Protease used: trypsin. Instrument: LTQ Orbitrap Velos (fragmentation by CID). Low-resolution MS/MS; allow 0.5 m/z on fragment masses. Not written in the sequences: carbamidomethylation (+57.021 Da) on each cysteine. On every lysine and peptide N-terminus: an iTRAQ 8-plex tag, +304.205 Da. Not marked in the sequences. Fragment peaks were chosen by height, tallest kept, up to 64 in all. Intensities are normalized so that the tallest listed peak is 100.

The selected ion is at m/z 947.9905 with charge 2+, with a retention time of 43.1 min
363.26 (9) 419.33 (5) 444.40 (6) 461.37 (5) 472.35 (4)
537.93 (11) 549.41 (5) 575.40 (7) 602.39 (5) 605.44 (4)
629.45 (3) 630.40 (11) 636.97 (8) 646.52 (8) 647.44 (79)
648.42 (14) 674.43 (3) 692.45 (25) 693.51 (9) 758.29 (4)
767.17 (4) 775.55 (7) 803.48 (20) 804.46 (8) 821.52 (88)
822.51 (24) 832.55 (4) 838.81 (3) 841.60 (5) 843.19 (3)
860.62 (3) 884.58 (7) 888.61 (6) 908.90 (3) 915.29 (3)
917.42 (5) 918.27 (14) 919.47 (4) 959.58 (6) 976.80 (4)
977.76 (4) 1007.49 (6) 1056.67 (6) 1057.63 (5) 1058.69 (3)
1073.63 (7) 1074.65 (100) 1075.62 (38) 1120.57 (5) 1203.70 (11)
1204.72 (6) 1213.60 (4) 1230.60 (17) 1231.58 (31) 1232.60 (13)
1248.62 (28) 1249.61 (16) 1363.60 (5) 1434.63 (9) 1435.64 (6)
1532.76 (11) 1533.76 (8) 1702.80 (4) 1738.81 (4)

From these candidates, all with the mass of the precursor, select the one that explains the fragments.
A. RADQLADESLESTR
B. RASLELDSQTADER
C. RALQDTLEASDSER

Select A (RADQLADESLESTR). Looking at matched b and y ions, we get 21 for A, 5 for B and 7 for C.

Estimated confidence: near certain, 99%
Fragment matches:
mz,ion
363.26,y3
461.37,b1
537.93,b7++
602.39,b8++
605.44,y5
629.45,b3-H2O
630.40,b3-NH3
647.44,b3
648.42,b3 isotope
674.43,y6-H2O
692.45,y6
693.51,y6 isotope
775.55,b4
803.48,y7-H2O
821.52,y7
822.51,y7 isotope
860.62,a5
888.61,b5
959.58,b6
1007.49,y9
1056.67,b7-H2O
1074.65,b7
1075.62,b7 isotope
1120.57,y10
1203.70,b8
1204.72,b8 isotope
1230.60,y11-H2O
1231.58,y11-NH3
1232.60,y11-NH3 isotope
1248.62,y11
1249.61,y11 isotope
1363.60,y12
1434.63,y13
1435.64,y13 isotope
1532.76,b11
1533.76,b11 isotope